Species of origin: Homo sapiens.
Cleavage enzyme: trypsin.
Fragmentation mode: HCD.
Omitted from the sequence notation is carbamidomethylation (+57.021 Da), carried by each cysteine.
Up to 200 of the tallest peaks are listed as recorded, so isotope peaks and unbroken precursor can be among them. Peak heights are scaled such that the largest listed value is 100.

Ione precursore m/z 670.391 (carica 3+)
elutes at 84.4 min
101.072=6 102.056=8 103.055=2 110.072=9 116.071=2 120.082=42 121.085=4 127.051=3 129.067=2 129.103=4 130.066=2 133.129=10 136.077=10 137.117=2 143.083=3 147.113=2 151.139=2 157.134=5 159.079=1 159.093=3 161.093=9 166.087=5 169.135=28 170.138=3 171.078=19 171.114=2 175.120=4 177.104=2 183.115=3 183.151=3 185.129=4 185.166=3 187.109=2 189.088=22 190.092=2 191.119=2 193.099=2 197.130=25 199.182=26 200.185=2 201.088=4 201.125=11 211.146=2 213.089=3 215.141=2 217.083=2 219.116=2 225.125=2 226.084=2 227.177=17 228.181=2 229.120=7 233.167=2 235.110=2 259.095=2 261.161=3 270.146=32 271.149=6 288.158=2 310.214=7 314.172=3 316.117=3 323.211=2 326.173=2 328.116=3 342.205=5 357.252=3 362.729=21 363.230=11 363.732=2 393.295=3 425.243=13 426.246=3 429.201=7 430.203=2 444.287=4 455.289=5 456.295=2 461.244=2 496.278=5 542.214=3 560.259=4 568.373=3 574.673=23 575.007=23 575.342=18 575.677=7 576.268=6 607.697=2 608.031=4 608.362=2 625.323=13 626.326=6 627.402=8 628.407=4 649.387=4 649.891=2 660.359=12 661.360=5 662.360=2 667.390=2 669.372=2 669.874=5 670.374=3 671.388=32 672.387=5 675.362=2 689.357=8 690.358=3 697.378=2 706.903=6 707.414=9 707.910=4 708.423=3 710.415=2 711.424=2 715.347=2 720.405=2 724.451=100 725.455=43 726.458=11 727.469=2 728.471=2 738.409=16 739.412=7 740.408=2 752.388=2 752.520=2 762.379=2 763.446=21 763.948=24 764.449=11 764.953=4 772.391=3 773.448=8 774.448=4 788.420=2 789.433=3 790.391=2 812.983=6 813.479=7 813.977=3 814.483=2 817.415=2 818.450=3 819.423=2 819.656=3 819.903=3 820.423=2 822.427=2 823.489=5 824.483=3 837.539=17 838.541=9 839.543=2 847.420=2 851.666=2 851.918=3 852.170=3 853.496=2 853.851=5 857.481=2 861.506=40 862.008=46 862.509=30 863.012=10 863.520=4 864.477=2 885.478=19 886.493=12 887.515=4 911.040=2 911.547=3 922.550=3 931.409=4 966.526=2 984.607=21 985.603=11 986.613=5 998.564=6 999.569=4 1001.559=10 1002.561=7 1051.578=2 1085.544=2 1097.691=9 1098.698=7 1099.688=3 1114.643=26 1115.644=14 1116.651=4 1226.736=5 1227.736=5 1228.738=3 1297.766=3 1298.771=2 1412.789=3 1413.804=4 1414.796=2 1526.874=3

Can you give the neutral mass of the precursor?
2008.151 Da, where the mass equals 3 times (m/z − 1.00728).

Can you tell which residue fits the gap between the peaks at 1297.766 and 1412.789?
For a gap of 115.023, the match is aspartate (D), with residue mass 115.027.

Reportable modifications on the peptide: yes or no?
None.

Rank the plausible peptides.
TSVPVLDAELFIPPKINR (very high)

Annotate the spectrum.
m/z 175.120: y1
m/z 627.402: y5
m/z 724.451: y6
m/z 362.729: y6 2+
m/z 837.539: y7
m/z 984.607: y8
m/z 1097.691: y9
m/z 1226.736: y10
m/z 1297.766: y11
m/z 649.387: y11 2+
m/z 1412.789: y12
m/z 706.903: y12 2+
m/z 763.446: y13 2+
m/z 812.983: y14 2+
m/z 861.506: y15 2+
m/z 574.673: y15 3+
m/z 911.040: y16 2+
m/z 607.697: y16 3+
m/z 189.088: b2
m/z 288.158: b3
m/z 171.078: b2-H2O
m/z 270.146: b3-H2O
m/z 161.093: a2
m/z 169.135: internal VP-CO
m/z 183.151: internal IP-CO
m/z 187.109: internal SV
m/z 197.130: internal VP
m/z 201.088: internal AE
m/z 201.125: internal LD-CO
m/z 211.146: internal IP
m/z 229.120: internal LD
m/z 233.167: internal LF-CO
m/z 261.161: internal LF
m/z 310.214: internal PVL
m/z 314.172: internal AEL
m/z 316.117: internal DAE
m/z 323.211: internal PPK
m/z 425.243: internal PVLD
m/z 429.201: internal LDAE
m/z 461.244: internal AELF
m/z 496.278: internal PVLDA
m/z 625.323: internal PVLDAE
m/z 102.056: imm. E
m/z 120.082: imm. F
m/z 121.085: imm. F 13C
m/z 170.138: internal VP-CO 13C
m/z 190.092: b2 13C
m/z 271.149: b3-H2O 13C
m/z 363.230: y6 2+ 13C
m/z 363.732: y6 2+ 13C2
m/z 426.246: internal PVLD 13C
m/z 430.203: internal LDAE 13C
m/z 575.007: y15 3+ 13C
m/z 575.342: y15 3+ 13C2
m/z 575.677: y15 3+ 13C3
m/z 608.031: y16 3+ 13C
m/z 608.362: y16 3+ 13C2
m/z 626.326: internal PVLDAE 13C
m/z 628.407: y5 13C
m/z 649.891: y11 2+ 13C
m/z 725.455: y6 13C
m/z 726.458: y6 13C2
m/z 763.948: y13 2+ 13C
m/z 764.449: y13 2+ 13C2
m/z 764.953: y13 2+ 13C3
m/z 813.479: y14 2+ 13C
m/z 813.977: y14 2+ 13C2
m/z 814.483: y14 2+ 13C3
m/z 838.541: y7 13C
m/z 839.543: y7 13C2
m/z 862.008: y15 2+ 13C
m/z 862.509: y15 2+ 13C2
m/z 863.012: y15 2+ 13C3
m/z 911.547: y16 2+ 13C
m/z 985.603: y8 13C
m/z 986.613: y8 13C2
m/z 1098.698: y9 13C
m/z 1227.736: y10 13C
m/z 1228.738: y10 13C2
m/z 1298.771: y11 13C
m/z 1413.804: y12 13C
m/z 1414.796: y12 13C2